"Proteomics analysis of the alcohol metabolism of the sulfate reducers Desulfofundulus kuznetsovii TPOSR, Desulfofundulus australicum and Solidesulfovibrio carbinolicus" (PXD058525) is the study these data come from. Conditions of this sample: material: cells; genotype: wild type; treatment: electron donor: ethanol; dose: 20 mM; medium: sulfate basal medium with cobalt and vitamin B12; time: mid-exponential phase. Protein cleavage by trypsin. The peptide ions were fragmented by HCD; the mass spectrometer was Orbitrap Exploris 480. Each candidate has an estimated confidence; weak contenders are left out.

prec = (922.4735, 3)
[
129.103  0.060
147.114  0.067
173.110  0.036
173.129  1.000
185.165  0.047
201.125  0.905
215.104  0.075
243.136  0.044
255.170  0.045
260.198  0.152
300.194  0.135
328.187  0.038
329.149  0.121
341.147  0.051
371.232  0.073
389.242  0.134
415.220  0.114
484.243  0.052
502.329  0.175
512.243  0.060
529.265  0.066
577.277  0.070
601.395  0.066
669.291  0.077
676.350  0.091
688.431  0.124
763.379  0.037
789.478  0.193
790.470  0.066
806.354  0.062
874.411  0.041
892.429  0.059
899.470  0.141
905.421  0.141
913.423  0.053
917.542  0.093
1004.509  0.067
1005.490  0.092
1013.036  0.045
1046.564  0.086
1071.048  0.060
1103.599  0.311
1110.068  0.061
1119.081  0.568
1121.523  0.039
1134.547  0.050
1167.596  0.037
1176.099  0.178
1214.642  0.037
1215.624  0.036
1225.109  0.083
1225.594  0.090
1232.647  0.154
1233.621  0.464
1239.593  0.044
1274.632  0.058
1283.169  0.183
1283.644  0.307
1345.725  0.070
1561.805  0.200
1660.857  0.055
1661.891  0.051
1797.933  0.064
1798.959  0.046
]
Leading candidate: SLVDNPDQVHVSEIEGEQTSVIELK [near certain]
Modifications: none | Mass error: +7.9 ppm | Intensity explained: 79% | Bond coverage: 19 of 24 | Precursor neutral mass: 2764.399 Da
Peak labels: 147.114 -> y1 +K, 260.198 -> y2 +L, 389.242 -> y3 +E, 502.329 -> y4 +I, 601.395 -> y5 +V, 688.431 -> y6 +S, 789.478 -> y7 +T, 917.542 -> y8 +Q, 1103.599 -> y10 +GE, 1232.647 -> y11 +E, 1345.725 -> y12 +I, 1561.805 -> y14 +SE, 1660.857 -> y15 +V, 1797.933 -> y16 +H, 899.470 -> y16^2+, 1013.036 -> y18^2+ +QV, 1119.081 -> y20^2+ +PD, 1176.099 -> y21^2+ +N, 1233.621 -> y22^2+ +D, 201.125 -> b2 +SL, 300.194 -> b3 +V, 415.220 -> b4 +D, 529.265 -> b5 +N, 129.103 -> y1-18, 371.232 -> y3-18, 1214.642 -> y11-18, 1215.624 -> y11-17, 1004.509 -> y18-17^2+, 1110.068 -> y20-18^2+, 1167.596 -> y21-17^2+, 1225.109 -> y22-17^2+, 1274.632 -> y23-17^2+, 512.243 -> b5-17, 173.129 -> a2, 215.104 -> VD internal, 243.136 -> EI internal, 328.187 -> LVD internal, 329.149 -> VDN internal, 341.147 -> PDQ internal, 577.277 -> PDQVH internal, 676.350 -> PDQVHV internal